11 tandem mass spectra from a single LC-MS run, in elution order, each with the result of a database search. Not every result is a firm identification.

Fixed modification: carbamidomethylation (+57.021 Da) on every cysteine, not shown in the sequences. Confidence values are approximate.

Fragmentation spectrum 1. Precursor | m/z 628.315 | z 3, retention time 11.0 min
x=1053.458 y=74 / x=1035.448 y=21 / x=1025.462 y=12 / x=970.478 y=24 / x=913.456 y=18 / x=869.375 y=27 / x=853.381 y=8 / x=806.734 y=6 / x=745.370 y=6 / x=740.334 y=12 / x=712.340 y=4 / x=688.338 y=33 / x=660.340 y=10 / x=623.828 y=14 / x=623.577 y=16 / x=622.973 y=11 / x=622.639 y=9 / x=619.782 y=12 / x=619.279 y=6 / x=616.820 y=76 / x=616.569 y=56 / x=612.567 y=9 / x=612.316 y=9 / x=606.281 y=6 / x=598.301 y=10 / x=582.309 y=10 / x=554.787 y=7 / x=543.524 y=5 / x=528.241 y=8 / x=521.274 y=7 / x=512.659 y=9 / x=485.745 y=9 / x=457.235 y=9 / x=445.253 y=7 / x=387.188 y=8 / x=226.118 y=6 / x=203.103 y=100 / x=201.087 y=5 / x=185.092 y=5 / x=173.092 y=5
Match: RQSTGSAPQGPAYHGVNR (probable)
Protein's organism: Homo sapiens | Residues whose order the peaks leave open: R1-A7, P8-Q9, P11-A12, G15-R18
Ions assigned:
x=1053.458 y=74 <none> / x=1035.448 y=21 <none> / x=1025.462 y=12 <none> / x=970.478 y=24 <b10> / x=913.456 y=18 <b9> / x=869.375 y=27 <none> / x=853.381 y=8 <none> / x=806.734 y=6 <none> / x=745.370 y=6 <y6> / x=740.334 y=12 <none> / x=712.340 y=4 <none> / x=688.338 y=33 <b7> / x=660.340 y=10 <a7> / x=623.828 y=14 <none> / x=623.577 y=16 <none> / x=622.973 y=11 <parent-NH3+++ iso1> / x=622.639 y=9 <parent-NH3+++> / x=619.782 y=12 <none> / x=619.279 y=6 <none> / x=616.820 y=76 <none> / x=616.569 y=56 <none> / x=612.567 y=9 <none> / x=612.316 y=9 <none> / x=606.281 y=6 <none> / x=598.301 y=10 <y11++> / x=582.309 y=10 <y5> / x=554.787 y=7 <none> / x=543.524 y=5 <none> / x=528.241 y=8 <none> / x=521.274 y=7 <none> / x=512.659 y=9 <none> / x=485.745 y=9 <b10++> / x=457.235 y=9 <b9++> / x=445.253 y=7 <y4> / x=387.188 y=8 <none> / x=226.118 y=6 <none> / x=203.103 y=100 <none> / x=201.087 y=5 <none> / x=185.092 y=5 <none> / x=173.092 y=5 <none>

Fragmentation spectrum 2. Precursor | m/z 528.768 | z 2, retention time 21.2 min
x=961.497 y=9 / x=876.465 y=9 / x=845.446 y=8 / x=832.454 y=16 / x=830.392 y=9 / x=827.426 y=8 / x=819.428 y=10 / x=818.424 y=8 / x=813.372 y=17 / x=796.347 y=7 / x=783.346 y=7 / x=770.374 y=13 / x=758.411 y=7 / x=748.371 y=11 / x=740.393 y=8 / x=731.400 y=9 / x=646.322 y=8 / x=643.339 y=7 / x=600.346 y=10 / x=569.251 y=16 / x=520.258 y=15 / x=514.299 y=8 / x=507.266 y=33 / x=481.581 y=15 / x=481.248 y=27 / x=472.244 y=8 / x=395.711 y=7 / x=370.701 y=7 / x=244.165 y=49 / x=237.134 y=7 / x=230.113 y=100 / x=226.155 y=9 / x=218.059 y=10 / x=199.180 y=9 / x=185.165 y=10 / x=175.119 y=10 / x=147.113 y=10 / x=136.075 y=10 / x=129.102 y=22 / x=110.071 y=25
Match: [Carbamyl]-HKEMPFPK (probable)
Protein's organism: Bos taurus | Residues whose order the peaks leave open: E3-M4, P5-F6
Ions assigned:
x=961.497 y=9 <none> / x=876.465 y=9 <y7> / x=845.446 y=8 <none> / x=832.454 y=16 <none> / x=830.392 y=9 <none> / x=827.426 y=8 <none> / x=819.428 y=10 <none> / x=818.424 y=8 <none> / x=813.372 y=17 <b6> / x=796.347 y=7 <b6-NH3> / x=783.346 y=7 <none> / x=770.374 y=13 <none> / x=758.411 y=7 <none> / x=748.371 y=11 <y6> / x=740.393 y=8 <none> / x=731.400 y=9 <none> / x=646.322 y=8 <none> / x=643.339 y=7 <none> / x=600.346 y=10 <none> / x=569.251 y=16 <b4> / x=520.258 y=15 <parent-NH3++> / x=514.299 y=8 <none> / x=507.266 y=33 <none> / x=481.581 y=15 <none> / x=481.248 y=27 <none> / x=472.244 y=8 <none> / x=395.711 y=7 <none> / x=370.701 y=7 <none> / x=244.165 y=49 <y2> / x=237.134 y=7 <none> / x=230.113 y=100 <none> / x=226.155 y=9 <y2-H2O> / x=218.059 y=10 <none> / x=199.180 y=9 <none> / x=185.165 y=10 <none> / x=175.119 y=10 <none> / x=147.113 y=10 <y1> / x=136.075 y=10 <none> / x=129.102 y=22 <y1-H2O> / x=110.071 y=25 <immonium H>

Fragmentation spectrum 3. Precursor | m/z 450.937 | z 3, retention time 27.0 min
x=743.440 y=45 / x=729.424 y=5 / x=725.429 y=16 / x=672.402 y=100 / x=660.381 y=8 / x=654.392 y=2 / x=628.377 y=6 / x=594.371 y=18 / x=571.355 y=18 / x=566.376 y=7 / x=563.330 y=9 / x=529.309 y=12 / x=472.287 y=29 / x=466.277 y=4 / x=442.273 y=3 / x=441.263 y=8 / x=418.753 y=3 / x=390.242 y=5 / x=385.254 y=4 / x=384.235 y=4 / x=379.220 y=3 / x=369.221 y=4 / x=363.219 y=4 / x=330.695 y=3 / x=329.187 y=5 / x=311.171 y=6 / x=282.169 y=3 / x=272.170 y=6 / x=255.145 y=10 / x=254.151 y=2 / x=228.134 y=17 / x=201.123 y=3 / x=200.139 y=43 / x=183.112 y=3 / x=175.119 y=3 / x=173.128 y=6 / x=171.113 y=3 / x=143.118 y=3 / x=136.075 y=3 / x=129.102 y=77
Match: RNLPLPPPPPPR (probable)
Protein's organism: Homo sapiens | Residues whose order the peaks leave open: R1-L3, P4-L5
Ions assigned:
x=743.440 y=45 <none> / x=729.424 y=5 <none> / x=725.429 y=16 <none> / x=672.402 y=100 <none> / x=660.381 y=8 <y6> / x=654.392 y=2 <none> / x=628.377 y=6 <none> / x=594.371 y=18 <b5> / x=571.355 y=18 <none> / x=566.376 y=7 <a5> / x=563.330 y=9 <y5> / x=529.309 y=12 <none> / x=472.287 y=29 <none> / x=466.277 y=4 <y4> / x=442.273 y=3 <none> / x=441.263 y=8 <none> / x=418.753 y=3 <none> / x=390.242 y=5 <none> / x=385.254 y=4 <none> / x=384.235 y=4 <b3> / x=379.220 y=3 <y7++> / x=369.221 y=4 <y3> / x=363.219 y=4 <none> / x=330.695 y=3 <y6++> / x=329.187 y=5 <none> / x=311.171 y=6 <none> / x=282.169 y=3 <y5++> / x=272.170 y=6 <y2> / x=255.145 y=10 <y2-NH3> / x=254.151 y=2 <none> / x=228.134 y=17 <none> / x=201.123 y=3 <none> / x=200.139 y=43 <none> / x=183.112 y=3 <none> / x=175.119 y=3 <y1> / x=173.128 y=6 <none> / x=171.113 y=3 <none> / x=143.118 y=3 <none> / x=136.075 y=3 <none> / x=129.102 y=77 <none>

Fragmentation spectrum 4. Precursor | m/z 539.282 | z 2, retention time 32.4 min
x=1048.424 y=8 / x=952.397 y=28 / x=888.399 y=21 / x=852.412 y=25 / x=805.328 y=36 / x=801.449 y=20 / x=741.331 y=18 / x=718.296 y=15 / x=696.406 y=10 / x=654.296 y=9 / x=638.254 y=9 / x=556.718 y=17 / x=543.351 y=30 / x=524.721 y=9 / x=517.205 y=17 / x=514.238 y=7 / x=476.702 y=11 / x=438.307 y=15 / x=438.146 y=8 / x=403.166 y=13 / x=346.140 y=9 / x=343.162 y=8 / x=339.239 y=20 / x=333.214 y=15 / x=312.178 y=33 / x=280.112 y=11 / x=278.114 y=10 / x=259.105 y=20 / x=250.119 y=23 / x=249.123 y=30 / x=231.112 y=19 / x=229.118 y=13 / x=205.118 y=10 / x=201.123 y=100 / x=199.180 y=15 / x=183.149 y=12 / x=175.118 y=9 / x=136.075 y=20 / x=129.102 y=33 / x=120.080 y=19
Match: EFSGNPIKVS (probable)
Protein's organism: Homo sapiens | Residues whose order the peaks leave open: E1-F2, S3-N5, P6-I7, V9-S10
Ions assigned:
x=1048.424 y=8 <none> / x=952.397 y=28 <none> / x=888.399 y=21 <none> / x=852.412 y=25 <none> / x=805.328 y=36 <none> / x=801.449 y=20 <y8> / x=741.331 y=18 <none> / x=718.296 y=15 <none> / x=696.406 y=10 <y7-H2O> / x=654.296 y=9 <none> / x=638.254 y=9 <none> / x=556.718 y=17 <none> / x=543.351 y=30 <y5> / x=524.721 y=9 <none> / x=517.205 y=17 <b5-H2O> / x=514.238 y=7 <none> / x=476.702 y=11 <none> / x=438.307 y=15 <internal-PIKV> / x=438.146 y=8 <none> / x=403.166 y=13 <b4-H2O> / x=346.140 y=9 <b3-H2O> / x=343.162 y=8 <none> / x=339.239 y=20 <internal-PIK> / x=333.214 y=15 <y3> / x=312.178 y=33 <none> / x=280.112 y=11 <none> / x=278.114 y=10 <none> / x=259.105 y=20 <b2-H2O> / x=250.119 y=23 <none> / x=249.123 y=30 <a2> / x=231.112 y=19 <none> / x=229.118 y=13 <none> / x=205.118 y=10 <y2> / x=201.123 y=100 <none> / x=199.180 y=15 <none> / x=183.149 y=12 <none> / x=175.118 y=9 <none> / x=136.075 y=20 <none> / x=129.102 y=33 <none> / x=120.080 y=19 <immonium F>

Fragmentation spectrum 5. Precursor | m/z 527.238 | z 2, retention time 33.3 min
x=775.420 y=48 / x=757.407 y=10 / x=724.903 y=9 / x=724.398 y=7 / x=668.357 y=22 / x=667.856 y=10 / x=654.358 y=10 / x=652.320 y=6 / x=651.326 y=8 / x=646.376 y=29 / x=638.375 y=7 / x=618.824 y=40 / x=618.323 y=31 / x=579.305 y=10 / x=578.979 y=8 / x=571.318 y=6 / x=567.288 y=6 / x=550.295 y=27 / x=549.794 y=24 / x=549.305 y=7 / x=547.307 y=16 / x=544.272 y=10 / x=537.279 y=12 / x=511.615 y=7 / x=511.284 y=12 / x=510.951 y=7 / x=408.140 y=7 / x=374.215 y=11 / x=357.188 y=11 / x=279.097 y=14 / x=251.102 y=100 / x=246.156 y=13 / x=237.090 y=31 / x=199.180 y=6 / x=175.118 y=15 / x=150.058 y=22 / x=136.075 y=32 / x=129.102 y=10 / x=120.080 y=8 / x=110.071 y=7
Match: QSTQVMAASM (favoured)
Ions assigned:
x=775.420 y=48 <none> / x=757.407 y=10 <none> / x=724.903 y=9 <none> / x=724.398 y=7 <none> / x=668.357 y=22 <none> / x=667.856 y=10 <none> / x=654.358 y=10 <none> / x=652.320 y=6 <none> / x=651.326 y=8 <none> / x=646.376 y=29 <none> / x=638.375 y=7 <none> / x=618.824 y=40 <none> / x=618.323 y=31 <none> / x=579.305 y=10 <none> / x=578.979 y=8 <none> / x=571.318 y=6 <none> / x=567.288 y=6 <none> / x=550.295 y=27 <none> / x=549.794 y=24 <none> / x=549.305 y=7 <none> / x=547.307 y=16 <none> / x=544.272 y=10 <b5> / x=537.279 y=12 <none> / x=511.615 y=7 <none> / x=511.284 y=12 <none> / x=510.951 y=7 <none> / x=408.140 y=7 <none> / x=374.215 y=11 <none> / x=357.188 y=11 <none> / x=279.097 y=14 <none> / x=251.102 y=100 <none> / x=246.156 y=13 <none> / x=237.090 y=31 <y2> / x=199.180 y=6 <none> / x=175.118 y=15 <none> / x=150.058 y=22 <y1> / x=136.075 y=32 <none> / x=129.102 y=10 <none> / x=120.080 y=8 <none> / x=110.071 y=7 <none>

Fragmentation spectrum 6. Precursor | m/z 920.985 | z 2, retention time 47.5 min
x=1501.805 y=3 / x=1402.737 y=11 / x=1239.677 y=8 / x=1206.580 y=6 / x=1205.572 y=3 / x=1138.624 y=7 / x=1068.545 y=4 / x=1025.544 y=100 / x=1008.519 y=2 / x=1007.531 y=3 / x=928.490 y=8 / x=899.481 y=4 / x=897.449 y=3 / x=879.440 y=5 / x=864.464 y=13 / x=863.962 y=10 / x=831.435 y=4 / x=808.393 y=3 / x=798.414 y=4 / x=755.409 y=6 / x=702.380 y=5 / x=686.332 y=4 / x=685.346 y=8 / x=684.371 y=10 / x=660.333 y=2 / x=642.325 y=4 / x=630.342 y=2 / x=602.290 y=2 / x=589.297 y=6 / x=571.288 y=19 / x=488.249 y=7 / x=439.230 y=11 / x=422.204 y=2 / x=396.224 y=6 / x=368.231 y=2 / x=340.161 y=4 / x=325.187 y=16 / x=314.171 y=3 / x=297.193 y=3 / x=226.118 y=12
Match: [Carbamyl]-APQVYTIPPPKEQMAK (probable)
Residues whose order the peaks leave open: P2-Q3, P10-K16
Ions assigned:
x=1501.805 y=3 <y13> / x=1402.737 y=11 <y12> / x=1239.677 y=8 <y11> / x=1206.580 y=6 <none> / x=1205.572 y=3 <none> / x=1138.624 y=7 <y10> / x=1068.545 y=4 <none> / x=1025.544 y=100 <y9> / x=1008.519 y=2 <y9-NH3> / x=1007.531 y=3 <y9-H2O> / x=928.490 y=8 <y8> / x=899.481 y=4 <none> / x=897.449 y=3 <none> / x=879.440 y=5 <none> / x=864.464 y=13 <y15++ iso1> / x=863.962 y=10 <y15++> / x=831.435 y=4 <y7> / x=808.393 y=3 <none> / x=798.414 y=4 <b7-H2O> / x=755.409 y=6 <none> / x=702.380 y=5 <internal-PQVYTI> / x=686.332 y=4 <none> / x=685.346 y=8 <none> / x=684.371 y=10 <none> / x=660.333 y=2 <none> / x=642.325 y=4 <none> / x=630.342 y=2 <none> / x=602.290 y=2 <b5> / x=589.297 y=6 <internal-PQVYT> / x=571.288 y=19 <none> / x=488.249 y=7 <internal-PQVY> / x=439.230 y=11 <b4> / x=422.204 y=2 <b4-NH3> / x=396.224 y=6 <none> / x=368.231 y=2 <none> / x=340.161 y=4 <b3> / x=325.187 y=16 <internal-PQV> / x=314.171 y=3 <none> / x=297.193 y=3 <none> / x=226.118 y=12 <internal-PQ>

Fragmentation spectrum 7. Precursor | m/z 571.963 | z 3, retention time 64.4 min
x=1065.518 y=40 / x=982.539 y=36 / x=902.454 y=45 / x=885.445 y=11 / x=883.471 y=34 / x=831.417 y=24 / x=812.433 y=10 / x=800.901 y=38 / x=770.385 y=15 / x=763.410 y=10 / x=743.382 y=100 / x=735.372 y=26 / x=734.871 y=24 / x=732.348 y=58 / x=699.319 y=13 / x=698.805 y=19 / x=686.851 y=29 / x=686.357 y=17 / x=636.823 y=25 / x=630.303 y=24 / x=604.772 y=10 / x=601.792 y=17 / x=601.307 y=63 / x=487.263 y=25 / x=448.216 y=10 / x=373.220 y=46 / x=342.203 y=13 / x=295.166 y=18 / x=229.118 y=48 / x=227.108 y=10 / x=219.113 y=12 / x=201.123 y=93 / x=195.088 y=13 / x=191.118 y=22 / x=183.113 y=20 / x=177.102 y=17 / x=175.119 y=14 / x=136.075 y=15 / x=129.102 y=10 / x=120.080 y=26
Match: LDLLGHYAVMNNPTR (secure)
Protein's organism: Homo sapiens | Residues whose order the peaks leave open: P13-T14
Ions assigned:
x=1065.518 y=40 <y9> / x=982.539 y=36 <b9> / x=902.454 y=45 <y8> / x=885.445 y=11 <none> / x=883.471 y=34 <b8> / x=831.417 y=24 <y7> / x=812.433 y=10 <b7> / x=800.901 y=38 <y14++> / x=770.385 y=15 <b14++> / x=763.410 y=10 <none> / x=743.382 y=100 <y13++> / x=735.372 y=26 <y13-NH3++ iso1> / x=734.871 y=24 <y13-NH3++> / x=732.348 y=58 <y6> / x=699.319 y=13 <none> / x=698.805 y=19 <none> / x=686.851 y=29 <y12++> / x=686.357 y=17 <none> / x=636.823 y=25 <none> / x=630.303 y=24 <y11++> / x=604.772 y=10 <none> / x=601.792 y=17 <y10++> / x=601.307 y=63 <y5> / x=487.263 y=25 <y4> / x=448.216 y=10 <none> / x=373.220 y=46 <y3> / x=342.203 y=13 <b3> / x=295.166 y=18 <none> / x=229.118 y=48 <b2> / x=227.108 y=10 <none> / x=219.113 y=12 <none> / x=201.123 y=93 <a2> / x=195.088 y=13 <internal-GH> / x=191.118 y=22 <none> / x=183.113 y=20 <none> / x=177.102 y=17 <none> / x=175.119 y=14 <y1> / x=136.075 y=15 <immonium Y> / x=129.102 y=10 <none> / x=120.080 y=26 <none>

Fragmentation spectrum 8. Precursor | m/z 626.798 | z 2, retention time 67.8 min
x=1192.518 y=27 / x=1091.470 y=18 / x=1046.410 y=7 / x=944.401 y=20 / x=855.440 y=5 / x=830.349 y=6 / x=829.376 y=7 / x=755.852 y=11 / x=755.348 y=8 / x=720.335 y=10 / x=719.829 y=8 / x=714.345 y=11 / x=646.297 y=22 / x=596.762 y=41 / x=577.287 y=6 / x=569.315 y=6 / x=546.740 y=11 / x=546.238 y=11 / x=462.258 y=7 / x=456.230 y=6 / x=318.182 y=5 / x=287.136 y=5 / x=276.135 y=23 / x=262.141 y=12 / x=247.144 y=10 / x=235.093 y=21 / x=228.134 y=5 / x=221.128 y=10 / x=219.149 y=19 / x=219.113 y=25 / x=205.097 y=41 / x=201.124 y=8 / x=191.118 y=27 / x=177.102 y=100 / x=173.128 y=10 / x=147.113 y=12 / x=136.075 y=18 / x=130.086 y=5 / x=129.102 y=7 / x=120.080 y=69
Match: TGQPMINLYTD (favoured)
Ions assigned:
x=1192.518 y=27 <none> / x=1091.470 y=18 <none> / x=1046.410 y=7 <none> / x=944.401 y=20 <none> / x=855.440 y=5 <b8> / x=830.349 y=6 <none> / x=829.376 y=7 <none> / x=755.852 y=11 <none> / x=755.348 y=8 <none> / x=720.335 y=10 <none> / x=719.829 y=8 <none> / x=714.345 y=11 <none> / x=646.297 y=22 <none> / x=596.762 y=41 <none> / x=577.287 y=6 <none> / x=569.315 y=6 <none> / x=546.740 y=11 <none> / x=546.238 y=11 <none> / x=462.258 y=7 <none> / x=456.230 y=6 <none> / x=318.182 y=5 <none> / x=287.136 y=5 <b3> / x=276.135 y=23 <none> / x=262.141 y=12 <none> / x=247.144 y=10 <none> / x=235.093 y=21 <y2> / x=228.134 y=5 <none> / x=221.128 y=10 <none> / x=219.149 y=19 <none> / x=219.113 y=25 <none> / x=205.097 y=41 <none> / x=201.124 y=8 <none> / x=191.118 y=27 <none> / x=177.102 y=100 <none> / x=173.128 y=10 <none> / x=147.113 y=12 <none> / x=136.075 y=18 <immonium Y> / x=130.086 y=5 <none> / x=129.102 y=7 <none> / x=120.080 y=69 <none>

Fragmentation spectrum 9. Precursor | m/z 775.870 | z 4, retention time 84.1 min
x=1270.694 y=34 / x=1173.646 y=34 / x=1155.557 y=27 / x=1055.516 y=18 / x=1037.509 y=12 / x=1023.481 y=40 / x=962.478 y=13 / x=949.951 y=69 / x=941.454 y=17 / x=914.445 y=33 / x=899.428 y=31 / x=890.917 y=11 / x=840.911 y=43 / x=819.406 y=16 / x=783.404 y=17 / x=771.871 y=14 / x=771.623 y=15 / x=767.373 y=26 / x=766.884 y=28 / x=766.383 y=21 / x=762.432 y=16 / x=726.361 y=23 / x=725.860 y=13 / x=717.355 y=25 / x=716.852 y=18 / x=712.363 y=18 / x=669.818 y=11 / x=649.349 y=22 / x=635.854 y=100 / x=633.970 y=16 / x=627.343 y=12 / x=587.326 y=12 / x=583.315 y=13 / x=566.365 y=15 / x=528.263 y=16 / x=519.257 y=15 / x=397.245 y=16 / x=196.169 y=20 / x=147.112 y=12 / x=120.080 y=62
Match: KETWQQGNT[Dehydrated]FTCSVLHEGLHNHHTEK (outside chance) / KET[Dehydrated]WQQGNTFTCSVLHEGLHNHHTEK (outside chance) / KE[Dehydrated]TWQQGNTFTCSVLHEGLHNHHTEK (outside chance)
Too few site-determining ions to place the modification firmly.
Ions assigned for the first candidate:
x=1270.694 y=34 <none> / x=1173.646 y=34 <none> / x=1155.557 y=27 <none> / x=1055.516 y=18 <y9-NH3> / x=1037.509 y=12 <none> / x=1023.481 y=40 <y17++> / x=962.478 y=13 <none> / x=949.951 y=69 <y16++> / x=941.454 y=17 <b16-H2O++> / x=914.445 y=33 <none> / x=899.428 y=31 <y15++> / x=890.917 y=11 <y15-NH3++> / x=840.911 y=43 <none> / x=819.406 y=16 <y14++> / x=783.404 y=17 <none> / x=771.871 y=14 <parent-NH3++++ iso1> / x=771.623 y=15 <parent-NH3++++> / x=767.373 y=26 <y20+++> / x=766.884 y=28 <y13-H2O++> / x=766.383 y=21 <none> / x=762.432 y=16 <none> / x=726.361 y=23 <y12++> / x=725.860 y=13 <none> / x=717.355 y=25 <y12-H2O++> / x=716.852 y=18 <none> / x=712.363 y=18 <none> / x=669.818 y=11 <y11++> / x=649.349 y=22 <none> / x=635.854 y=100 <none> / x=633.970 y=16 <b16+++> / x=627.343 y=12 <none> / x=587.326 y=12 <none> / x=583.315 y=13 <none> / x=566.365 y=15 <none> / x=528.263 y=16 <y9-NH3++> / x=519.257 y=15 <none> / x=397.245 y=16 <none> / x=196.169 y=20 <none> / x=147.112 y=12 <y1> / x=120.080 y=62 <immonium F>

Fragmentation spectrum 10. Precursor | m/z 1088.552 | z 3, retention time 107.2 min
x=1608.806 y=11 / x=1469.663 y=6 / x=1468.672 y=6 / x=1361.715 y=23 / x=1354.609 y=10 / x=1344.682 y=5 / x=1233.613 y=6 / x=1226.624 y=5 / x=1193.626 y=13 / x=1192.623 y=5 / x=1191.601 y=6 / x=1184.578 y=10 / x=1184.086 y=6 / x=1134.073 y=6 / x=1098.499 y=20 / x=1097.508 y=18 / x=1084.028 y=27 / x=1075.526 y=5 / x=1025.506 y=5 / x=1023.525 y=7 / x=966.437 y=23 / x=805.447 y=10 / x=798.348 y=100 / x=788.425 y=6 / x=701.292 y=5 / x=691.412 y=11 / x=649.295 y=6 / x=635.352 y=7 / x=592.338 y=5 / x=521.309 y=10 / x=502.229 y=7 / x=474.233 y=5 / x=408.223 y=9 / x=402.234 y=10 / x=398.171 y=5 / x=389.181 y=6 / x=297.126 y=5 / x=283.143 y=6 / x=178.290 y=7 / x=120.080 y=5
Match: FYSLSSLVTVPSSTWPSQTVICNVAHPASK (uncertain)
Ions assigned:
x=1608.806 y=11 <y15> / x=1469.663 y=6 <none> / x=1468.672 y=6 <none> / x=1361.715 y=23 <none> / x=1354.609 y=10 <none> / x=1344.682 y=5 <none> / x=1233.613 y=6 <y23++> / x=1226.624 y=5 <none> / x=1193.626 y=13 <none> / x=1192.623 y=5 <none> / x=1191.601 y=6 <none> / x=1184.578 y=10 <y22++ iso1> / x=1184.086 y=6 <y22++> / x=1134.073 y=6 <none> / x=1098.499 y=20 <none> / x=1097.508 y=18 <none> / x=1084.028 y=27 <y20++> / x=1075.526 y=5 <y20-NH3++> / x=1025.506 y=5 <none> / x=1023.525 y=7 <none> / x=966.437 y=23 <y9-NH3> / x=805.447 y=10 <none> / x=798.348 y=100 <none> / x=788.425 y=6 <none> / x=701.292 y=5 <none> / x=691.412 y=11 <none> / x=649.295 y=6 <none> / x=635.352 y=7 <none> / x=592.338 y=5 <none> / x=521.309 y=10 <none> / x=502.229 y=7 <none> / x=474.233 y=5 <internal-TVIC> / x=408.223 y=9 <none> / x=402.234 y=10 <y4> / x=398.171 y=5 <b3> / x=389.181 y=6 <none> / x=297.126 y=5 <none> / x=283.143 y=6 <a2> / x=178.290 y=7 <none> / x=120.080 y=5 <immonium F>

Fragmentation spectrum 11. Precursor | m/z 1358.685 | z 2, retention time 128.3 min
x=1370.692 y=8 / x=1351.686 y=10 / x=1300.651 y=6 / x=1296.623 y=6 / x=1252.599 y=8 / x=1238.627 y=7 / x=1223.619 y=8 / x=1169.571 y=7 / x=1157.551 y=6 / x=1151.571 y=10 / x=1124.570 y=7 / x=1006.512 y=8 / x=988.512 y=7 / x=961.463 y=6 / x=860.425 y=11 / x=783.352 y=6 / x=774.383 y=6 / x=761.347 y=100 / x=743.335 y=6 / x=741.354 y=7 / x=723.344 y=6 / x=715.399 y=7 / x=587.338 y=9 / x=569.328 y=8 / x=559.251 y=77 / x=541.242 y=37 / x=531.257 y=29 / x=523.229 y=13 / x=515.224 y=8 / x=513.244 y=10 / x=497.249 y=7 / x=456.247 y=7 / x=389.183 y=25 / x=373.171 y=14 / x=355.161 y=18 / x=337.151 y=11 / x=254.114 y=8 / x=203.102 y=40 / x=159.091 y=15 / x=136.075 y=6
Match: TVSSVLQSGFYSLSSLVTVPSSTWPS (probable)
Residues whose order the peaks leave open: T1-L6, S8-F10, S12-V17, P20-T23, P25-S26
Ions assigned:
x=1370.692 y=8 <none> / x=1351.686 y=10 <b13-H2O> / x=1300.651 y=6 <none> / x=1296.623 y=6 <none> / x=1252.599 y=8 <none> / x=1238.627 y=7 <none> / x=1223.619 y=8 <none> / x=1169.571 y=7 <b11> / x=1157.551 y=6 <none> / x=1151.571 y=10 <b11-H2O> / x=1124.570 y=7 <none> / x=1006.512 y=8 <b10> / x=988.512 y=7 <b10-H2O> / x=961.463 y=6 <y9> / x=860.425 y=11 <y8> / x=783.352 y=6 <none> / x=774.383 y=6 <none> / x=761.347 y=100 <y7> / x=743.335 y=6 <y7-H2O> / x=741.354 y=7 <none> / x=723.344 y=6 <none> / x=715.399 y=7 <b7> / x=587.338 y=9 <b6> / x=569.328 y=8 <b6-H2O> / x=559.251 y=77 <y5-H2O> / x=541.242 y=37 <none> / x=531.257 y=29 <none> / x=523.229 y=13 <none> / x=515.224 y=8 <none> / x=513.244 y=10 <none> / x=497.249 y=7 <none> / x=456.247 y=7 <b5-H2O> / x=389.183 y=25 <y3> / x=373.171 y=14 <internal-PSST> / x=355.161 y=18 <none> / x=337.151 y=11 <none> / x=254.114 y=8 <none> / x=203.102 y=40 <y2> / x=159.091 y=15 <immonium W> / x=136.075 y=6 <immonium Y>

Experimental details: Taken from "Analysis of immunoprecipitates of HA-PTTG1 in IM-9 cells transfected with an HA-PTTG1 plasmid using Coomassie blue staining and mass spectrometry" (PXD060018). Taxon: Homo sapiens. Experimental condition: strain: IM-9; material: cells; genotype: overexpression of HA-PTTG1; treatment: anti-HA immunoprecipitation (bait HA-PTTG1); extract: anti-HA agarose immunoprecipitate, SDS-PAGE gel bands. The protease used was trypsin. Data were collected with HCD fragmentation on LTQ Orbitrap.